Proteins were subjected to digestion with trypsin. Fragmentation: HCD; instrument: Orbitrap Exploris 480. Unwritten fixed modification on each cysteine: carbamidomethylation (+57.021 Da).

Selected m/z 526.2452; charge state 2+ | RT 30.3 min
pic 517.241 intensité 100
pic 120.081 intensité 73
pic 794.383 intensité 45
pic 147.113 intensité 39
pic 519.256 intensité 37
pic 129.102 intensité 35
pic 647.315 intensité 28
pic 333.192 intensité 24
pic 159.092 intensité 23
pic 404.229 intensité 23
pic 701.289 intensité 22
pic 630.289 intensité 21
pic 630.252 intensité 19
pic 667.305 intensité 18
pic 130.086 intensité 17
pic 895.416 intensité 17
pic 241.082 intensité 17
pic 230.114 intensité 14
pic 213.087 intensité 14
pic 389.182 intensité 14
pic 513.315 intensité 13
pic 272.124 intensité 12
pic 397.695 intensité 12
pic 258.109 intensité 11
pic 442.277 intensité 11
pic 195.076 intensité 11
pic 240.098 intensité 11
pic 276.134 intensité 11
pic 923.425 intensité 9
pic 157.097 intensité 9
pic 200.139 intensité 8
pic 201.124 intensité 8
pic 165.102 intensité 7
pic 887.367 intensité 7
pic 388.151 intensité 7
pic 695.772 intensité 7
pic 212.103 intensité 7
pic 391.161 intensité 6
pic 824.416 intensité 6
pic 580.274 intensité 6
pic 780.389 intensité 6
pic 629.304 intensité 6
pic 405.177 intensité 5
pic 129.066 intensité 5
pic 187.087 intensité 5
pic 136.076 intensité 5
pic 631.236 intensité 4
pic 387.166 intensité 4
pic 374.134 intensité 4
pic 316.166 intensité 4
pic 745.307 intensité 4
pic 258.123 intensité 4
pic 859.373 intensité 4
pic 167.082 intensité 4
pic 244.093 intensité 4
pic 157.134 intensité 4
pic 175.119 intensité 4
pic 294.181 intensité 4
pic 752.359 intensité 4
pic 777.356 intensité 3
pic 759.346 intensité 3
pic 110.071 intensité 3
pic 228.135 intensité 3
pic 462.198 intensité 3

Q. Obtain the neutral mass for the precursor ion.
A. The value is 1050.476 Da, the product of (m/z − 1.00728) and 2.

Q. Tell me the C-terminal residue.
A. Lysine [K].

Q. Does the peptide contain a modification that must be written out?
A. The answer is no.

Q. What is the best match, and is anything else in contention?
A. QEFQDAWK
Assignment confidence: 99%

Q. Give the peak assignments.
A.
  147.113 y1
  333.192 y2
  404.229 y3
  519.256 y4
  647.315 y5
  794.383 y6
  397.695 y6++
  923.425 y7
  258.109 b2
  405.177 b3
  129.102 y1-H2O
  130.086 y1-NH3
  316.166 y2-NH3
  629.304 y5-H2O
  630.289 y5-NH3
  777.356 y6-NH3
  389.182 y6-NH3++
  240.098 b2-H2O
  241.082 b2-NH3
  387.166 b3-H2O
  388.151 b3-NH3
  630.252 b5-H2O
  631.236 b5-NH3
  701.289 b6-H2O
  887.367 b7-H2O
  230.114 a2
  517.241 prec-H2O++
  244.093 QD internal
  258.123 AW internal
  276.134 FQ internal
  391.161 FQD internal
  462.198 FQDA internal
  120.081 immonium F
  159.092 immonium W

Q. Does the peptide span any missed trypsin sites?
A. No missed cleavages.

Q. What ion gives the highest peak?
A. That's prec-H2O++ at m/z 517.241, in other words the whole peptide after loss of water.

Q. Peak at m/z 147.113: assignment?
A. m/z 147.113 is y1: the last residue (K), charge 1+.